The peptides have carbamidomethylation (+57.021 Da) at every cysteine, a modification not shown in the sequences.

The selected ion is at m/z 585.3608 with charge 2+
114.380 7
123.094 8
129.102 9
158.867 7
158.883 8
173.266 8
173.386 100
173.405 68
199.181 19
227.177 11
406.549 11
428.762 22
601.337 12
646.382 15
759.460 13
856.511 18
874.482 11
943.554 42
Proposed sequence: LLSPLTN(+0.98)VALK, 85%; or none of these, 15%
Formula: C54H96N12O16
Bond coverage: 4 of 10
From protein: Protease 2 (ptrB, A0A0D8FYJ7)
Position in protein: 671-681
Order taken from the database: T6-K11
Marked peaks:
- y1-H2O, 129.102
- a2, 199.181
- b2, 227.177
- y8++, 428.762
- y6, 646.382
- y7, 759.460
- y8, 856.511
- y9, 943.554

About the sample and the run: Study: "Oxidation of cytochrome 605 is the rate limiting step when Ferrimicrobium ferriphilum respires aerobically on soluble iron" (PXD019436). Biological source: Ferrimicrobium acidiphilum DSM 19497. The digestion used trypsin. The instrument was Orbitrap Fusion, and the fragmentation method was HCD.